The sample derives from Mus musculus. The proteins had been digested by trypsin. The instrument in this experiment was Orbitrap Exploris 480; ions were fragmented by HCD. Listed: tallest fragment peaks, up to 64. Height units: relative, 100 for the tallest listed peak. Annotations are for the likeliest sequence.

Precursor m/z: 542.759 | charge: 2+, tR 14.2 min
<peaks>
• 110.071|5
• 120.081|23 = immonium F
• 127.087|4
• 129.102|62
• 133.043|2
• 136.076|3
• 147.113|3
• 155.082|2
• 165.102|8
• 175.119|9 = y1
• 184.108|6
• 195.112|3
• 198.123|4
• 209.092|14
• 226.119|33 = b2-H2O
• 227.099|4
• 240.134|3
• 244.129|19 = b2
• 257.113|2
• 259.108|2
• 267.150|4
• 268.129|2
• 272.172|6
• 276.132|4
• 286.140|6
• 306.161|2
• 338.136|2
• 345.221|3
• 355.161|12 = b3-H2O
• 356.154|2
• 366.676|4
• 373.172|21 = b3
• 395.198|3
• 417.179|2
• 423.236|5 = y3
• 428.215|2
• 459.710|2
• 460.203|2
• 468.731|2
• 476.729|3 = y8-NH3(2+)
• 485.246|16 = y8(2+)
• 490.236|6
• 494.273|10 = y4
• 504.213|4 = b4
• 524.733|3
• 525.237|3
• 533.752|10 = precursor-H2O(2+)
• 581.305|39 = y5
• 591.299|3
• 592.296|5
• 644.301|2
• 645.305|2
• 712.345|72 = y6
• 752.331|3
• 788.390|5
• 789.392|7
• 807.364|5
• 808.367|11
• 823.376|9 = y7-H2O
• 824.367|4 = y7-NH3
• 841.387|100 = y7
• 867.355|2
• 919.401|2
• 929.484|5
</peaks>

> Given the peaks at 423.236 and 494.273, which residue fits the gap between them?
The interval measures 71.037 and matches alanine (A), residue mass 71.037.

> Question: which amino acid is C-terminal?
The residue is arginine (R).

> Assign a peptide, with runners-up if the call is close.
* DKEMSATFR (confidence 0.99)

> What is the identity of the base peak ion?
Peak m/z 841.387 -> y7: the last 7 residues (EMSATFR), charge 1+.

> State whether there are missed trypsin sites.
Missed cleavage count: 1; located after K2.

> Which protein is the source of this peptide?
Lysophosphatidic acid receptor 1 (Lpar1, P61793), residues 315 to 323.